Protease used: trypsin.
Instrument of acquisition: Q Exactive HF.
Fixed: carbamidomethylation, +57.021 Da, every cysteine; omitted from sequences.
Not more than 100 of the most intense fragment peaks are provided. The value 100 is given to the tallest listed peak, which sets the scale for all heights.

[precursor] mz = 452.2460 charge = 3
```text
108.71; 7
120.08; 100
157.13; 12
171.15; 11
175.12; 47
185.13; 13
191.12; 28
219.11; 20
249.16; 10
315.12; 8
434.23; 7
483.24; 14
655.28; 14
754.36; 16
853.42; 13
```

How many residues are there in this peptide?
Residue count: 13.

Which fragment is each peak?
y1 +R (175.12), y4 +HNG (483.24), y6 +GD (655.28), y7 +V (754.36), y8 +V (853.42), b2 +FA (219.11), a2 (191.12), internal AL-CO (157.13), internal AL (185.13), Imm-F (120.08)

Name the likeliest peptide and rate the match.
FAALVVVGDHNGR
ID confidence: very high, 99%
Could also be: -

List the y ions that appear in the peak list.
y1, y4, y6, y7 and y8.

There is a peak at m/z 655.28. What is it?
Assignment for m/z 655.28: y6, i.e. the last 6 residues (GDHNGR), charge 1+.

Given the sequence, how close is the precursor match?
The m/z calculates to 452.2457, so the error is +0.6 ppm.

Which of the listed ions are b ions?
b2.